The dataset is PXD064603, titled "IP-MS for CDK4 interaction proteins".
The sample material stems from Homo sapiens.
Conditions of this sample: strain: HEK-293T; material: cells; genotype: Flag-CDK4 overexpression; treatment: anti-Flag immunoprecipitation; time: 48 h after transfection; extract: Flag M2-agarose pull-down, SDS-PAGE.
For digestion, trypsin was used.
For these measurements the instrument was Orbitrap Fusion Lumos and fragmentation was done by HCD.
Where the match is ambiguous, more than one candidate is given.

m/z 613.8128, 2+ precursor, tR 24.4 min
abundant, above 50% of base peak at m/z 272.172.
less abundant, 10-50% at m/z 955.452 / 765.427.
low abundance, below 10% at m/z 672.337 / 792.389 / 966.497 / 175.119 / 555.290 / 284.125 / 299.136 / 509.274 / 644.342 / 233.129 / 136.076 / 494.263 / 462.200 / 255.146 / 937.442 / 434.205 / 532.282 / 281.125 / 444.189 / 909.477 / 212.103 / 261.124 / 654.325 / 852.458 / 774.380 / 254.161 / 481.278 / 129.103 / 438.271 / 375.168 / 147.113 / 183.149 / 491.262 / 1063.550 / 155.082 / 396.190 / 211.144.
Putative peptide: YPGGSPIPADPR, probability 99%
Mods: none; Calculated monoisotopic mass: 1225.6091 Da; Precursor error: +1.6 ppm; Backbone bonds with an ion: 8 of 11; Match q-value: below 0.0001; From protein: Uncharacterized protein KIAA1671 (KIAA1671, Q9BY89); Protein positions: 1308-1319; Species: Homo sapiens; Residues the ladder does not order: P6-I7, P8-D10
Peak annotations: [(136.076, "Y immonium"), (155.082, "int(PG)"), (175.119, "y1"), (183.149, "int(PI-CO)"), (211.144, "int(PI)"), (212.103, "int(PGG)"), (233.129, "a2"), (254.161, "y2-H2O"), (255.146, "y2-NH3"), (261.124, "b2"), (272.172, "y2"), (284.125, "int(PAD)"), (299.136, "int(PGGS)"), (375.168, "b4"), (396.190, "int(PGGSP)"), (434.205, "a5"), (444.189, "b5-H2O"), (462.200, "b5"), (494.263, "int(PIPAD)"), (509.274, "int(PGGSPI)"), (532.282, "y11++"), (555.290, "y5"), (644.342, "a7"), (654.325, "b7-H2O"), (672.337, "b7"), (765.427, "y7"), (852.458, "y8"), (909.477, "y9"), (937.442, "b10-H2O"), (955.452, "b10"), (966.497, "y10"), (1063.550, "y11")]